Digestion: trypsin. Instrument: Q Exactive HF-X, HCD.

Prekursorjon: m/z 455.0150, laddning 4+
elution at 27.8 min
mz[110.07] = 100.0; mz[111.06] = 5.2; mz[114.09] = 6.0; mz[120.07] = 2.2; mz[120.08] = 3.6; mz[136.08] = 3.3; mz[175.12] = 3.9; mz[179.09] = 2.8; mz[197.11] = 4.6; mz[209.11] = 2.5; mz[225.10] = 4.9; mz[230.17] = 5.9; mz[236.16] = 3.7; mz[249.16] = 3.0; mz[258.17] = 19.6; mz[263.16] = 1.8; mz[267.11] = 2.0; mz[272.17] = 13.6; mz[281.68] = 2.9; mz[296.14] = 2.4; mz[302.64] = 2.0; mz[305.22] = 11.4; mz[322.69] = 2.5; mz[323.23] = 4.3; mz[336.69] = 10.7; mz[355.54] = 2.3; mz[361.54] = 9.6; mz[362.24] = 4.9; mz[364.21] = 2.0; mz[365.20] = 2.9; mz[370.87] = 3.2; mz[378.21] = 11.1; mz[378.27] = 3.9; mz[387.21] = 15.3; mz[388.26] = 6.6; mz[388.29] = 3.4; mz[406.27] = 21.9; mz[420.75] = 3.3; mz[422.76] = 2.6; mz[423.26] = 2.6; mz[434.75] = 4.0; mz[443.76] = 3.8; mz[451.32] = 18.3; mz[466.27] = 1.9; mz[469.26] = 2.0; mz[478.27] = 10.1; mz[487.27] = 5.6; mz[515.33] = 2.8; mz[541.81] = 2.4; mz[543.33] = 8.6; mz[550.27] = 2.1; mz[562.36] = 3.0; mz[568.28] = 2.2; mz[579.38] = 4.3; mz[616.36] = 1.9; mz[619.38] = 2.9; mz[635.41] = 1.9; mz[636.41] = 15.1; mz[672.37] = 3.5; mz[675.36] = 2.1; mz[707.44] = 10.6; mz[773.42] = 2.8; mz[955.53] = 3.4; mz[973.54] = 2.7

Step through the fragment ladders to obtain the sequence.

Precursor: m/z 455.0150; charge: 4+; neutral mass: 1816.031 Da.

y series, read from the C-terminus, beginning at water plus a proton (19.018):
y1 451.32: +432.30 = K(+304.21)
y2 579.38: +128.06 = Q
y3 636.41: +57.03 = G
y4 707.44: +71.03 = A
MH+ minus the last y ion: 1109.60 = a gap, not read here

b-ion ladder, read starting at the N-terminus, from a single proton (1.007):
b1 406.27: +405.26 = T with the terminal +304.21
b2 543.33: +137.06 = H
b3 672.37: +129.04 = E
b4 773.42: +101.05 = T
b6 973.54: +200.12 = possibly L/I + S, or T + V (order not shown)

Joining the ladders at b 973.54 and y 707.44: 137.07 = H

That gives [TMTpro]-THET<200.12>HAGQK[TMTpro]; these steps do not settle the rest.

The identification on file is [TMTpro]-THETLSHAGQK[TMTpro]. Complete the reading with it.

The gap of 200.12 is LS, calculated 200.116.
Total: 1816.009 Da calculated, 1816.031 Da from the precursor.

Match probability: 99%
Peak assignments: imm. H = 110.07, internal SH-28 = 197.11, internal HA = 209.11, internal SH = 225.10, b2-18^2+ = 263.16, internal HE = 267.11, b2^2+ = 272.17, y2-17^2+ = 281.68, internal SHA = 296.14, tag ion = 305.22, b3^2+ = 336.69, b7^3+ = 370.87, b4-18^2+ = 378.21, a1 = 378.27, b4^2+ = 387.21, b1 = 406.27, y5^2+ = 422.76, b5-18^2+ = 434.75, b5^2+ = 443.76, y1 = 451.32, y6^2+ = 466.27, b6-18^2+ = 478.27, b6^2+ = 487.27, a2 = 515.33, b2 = 543.33, y2-17 = 562.36, y2 = 579.38, y3-17 = 619.38, y3 = 636.41, b3 = 672.37, y4 = 707.44, b4 = 773.42, b6-18 = 955.53, b6 = 973.54